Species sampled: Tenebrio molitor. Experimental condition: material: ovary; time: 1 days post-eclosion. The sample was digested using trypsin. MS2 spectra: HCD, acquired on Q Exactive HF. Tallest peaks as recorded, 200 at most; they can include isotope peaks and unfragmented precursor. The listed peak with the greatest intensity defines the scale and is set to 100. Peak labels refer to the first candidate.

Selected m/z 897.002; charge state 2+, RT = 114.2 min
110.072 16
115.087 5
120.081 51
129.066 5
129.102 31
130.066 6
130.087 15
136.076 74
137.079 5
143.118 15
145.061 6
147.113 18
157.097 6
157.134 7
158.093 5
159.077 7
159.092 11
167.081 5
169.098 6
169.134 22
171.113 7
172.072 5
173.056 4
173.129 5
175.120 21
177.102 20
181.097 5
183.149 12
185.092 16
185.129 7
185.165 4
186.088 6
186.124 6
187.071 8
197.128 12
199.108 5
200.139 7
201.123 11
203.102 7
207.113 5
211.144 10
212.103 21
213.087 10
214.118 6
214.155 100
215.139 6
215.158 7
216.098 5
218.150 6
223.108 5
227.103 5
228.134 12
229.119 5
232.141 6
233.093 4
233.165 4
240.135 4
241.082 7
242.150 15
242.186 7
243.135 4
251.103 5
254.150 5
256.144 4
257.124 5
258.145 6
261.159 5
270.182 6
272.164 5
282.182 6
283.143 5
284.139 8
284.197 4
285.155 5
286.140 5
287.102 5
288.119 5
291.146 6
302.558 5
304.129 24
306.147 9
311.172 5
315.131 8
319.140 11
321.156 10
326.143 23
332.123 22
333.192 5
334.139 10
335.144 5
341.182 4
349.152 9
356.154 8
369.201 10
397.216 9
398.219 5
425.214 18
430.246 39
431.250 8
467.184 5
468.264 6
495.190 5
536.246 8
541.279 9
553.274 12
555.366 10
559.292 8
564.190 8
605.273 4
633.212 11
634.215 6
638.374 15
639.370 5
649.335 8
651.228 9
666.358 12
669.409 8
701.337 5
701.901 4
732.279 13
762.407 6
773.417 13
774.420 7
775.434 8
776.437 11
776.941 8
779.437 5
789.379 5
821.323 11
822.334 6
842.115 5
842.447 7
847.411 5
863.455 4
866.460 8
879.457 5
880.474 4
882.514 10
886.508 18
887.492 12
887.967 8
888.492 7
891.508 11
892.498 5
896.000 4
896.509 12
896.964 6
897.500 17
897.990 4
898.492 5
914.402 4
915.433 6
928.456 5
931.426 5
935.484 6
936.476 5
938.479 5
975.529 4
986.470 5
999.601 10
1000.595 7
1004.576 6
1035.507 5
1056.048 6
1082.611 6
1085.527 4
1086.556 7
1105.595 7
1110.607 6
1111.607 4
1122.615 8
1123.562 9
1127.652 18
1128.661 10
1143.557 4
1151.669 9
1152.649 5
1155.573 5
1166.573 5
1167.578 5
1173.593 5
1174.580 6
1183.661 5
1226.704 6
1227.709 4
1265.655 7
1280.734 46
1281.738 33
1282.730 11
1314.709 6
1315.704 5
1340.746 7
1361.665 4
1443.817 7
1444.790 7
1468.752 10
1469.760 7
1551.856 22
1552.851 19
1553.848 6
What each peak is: 129.07 b1, 129.10 y1-H2O, 130.09 y1-NH3, 147.11 y1, 159.09 imm. W, 214.16 a2, 215.16 a2 iso1, 242.15 b2, 333.19 y2, 425.21 PNNV internal, 430.25 y3, 431.25 y3 iso1, 541.28 y4-H2O, 553.27 PNNVQ internal, 559.29 y4, 649.34 b6-NH3, 666.36 b6, 773.42 y6, 774.42 y6 iso1, 776.44 y13^2, 776.94 y13^2 iso1, 886.51 y7, 999.60 y8, 1110.61 y9-NH3, 1111.61 y9-NH3 iso1, 1127.65 y9, 1128.66 y9 iso1, 1226.70 y10, 1227.71 y10 iso1, 1340.75 y11, 1551.86 y13, 1552.85 y13 iso1, 1553.85 y13 iso2
Candidate peptides: {"[+57.0215]-ALPNNVQILTLEPWK": "favoured, 70%"}
Observed mass: 1791.989 Da